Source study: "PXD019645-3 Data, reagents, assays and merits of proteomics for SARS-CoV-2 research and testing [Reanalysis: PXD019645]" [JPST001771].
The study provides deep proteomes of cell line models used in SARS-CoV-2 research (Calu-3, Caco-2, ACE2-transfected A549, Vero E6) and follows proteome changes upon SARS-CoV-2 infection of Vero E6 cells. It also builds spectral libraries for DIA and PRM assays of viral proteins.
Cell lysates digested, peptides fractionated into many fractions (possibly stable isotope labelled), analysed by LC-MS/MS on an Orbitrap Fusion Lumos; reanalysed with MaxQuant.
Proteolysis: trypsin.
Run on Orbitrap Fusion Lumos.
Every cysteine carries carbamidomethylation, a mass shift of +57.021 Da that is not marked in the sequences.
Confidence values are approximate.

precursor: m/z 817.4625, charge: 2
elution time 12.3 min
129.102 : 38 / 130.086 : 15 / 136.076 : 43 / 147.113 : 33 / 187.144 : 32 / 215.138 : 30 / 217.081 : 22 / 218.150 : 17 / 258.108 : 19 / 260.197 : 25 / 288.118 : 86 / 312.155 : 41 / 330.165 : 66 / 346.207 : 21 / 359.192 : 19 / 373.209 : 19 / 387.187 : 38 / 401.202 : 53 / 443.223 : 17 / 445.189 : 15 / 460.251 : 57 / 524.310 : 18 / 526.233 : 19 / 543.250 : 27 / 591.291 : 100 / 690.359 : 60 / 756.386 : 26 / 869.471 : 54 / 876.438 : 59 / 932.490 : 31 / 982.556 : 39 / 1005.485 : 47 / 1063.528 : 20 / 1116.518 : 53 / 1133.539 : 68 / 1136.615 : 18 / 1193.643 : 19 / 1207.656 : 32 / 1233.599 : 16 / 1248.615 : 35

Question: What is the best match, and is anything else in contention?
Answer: KGIQAEEILQTYLK (almost certain)

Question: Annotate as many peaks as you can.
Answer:
* 147.113 = y1
* 260.197 = y2
* 524.310 = y4
* 1136.615 = y9
* 1207.656 = y10
* 756.386 = b7
* 869.471 = b8
* 982.556 = b9
* 129.102 = y1-H2O
* 130.086 = y1-NH3
* 1193.643 = b11-H2O
* 136.076 = Y immonium

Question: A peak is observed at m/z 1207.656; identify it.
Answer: Peak at m/z 1207.656, assigned y10: the last 10 residues (AEEILQTYLK), charge 1+.

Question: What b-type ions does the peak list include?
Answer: b7, b8 and b9.

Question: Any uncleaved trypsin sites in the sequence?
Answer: 1, located after K1.

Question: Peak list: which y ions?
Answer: y1, y2, y4, y9 and y10.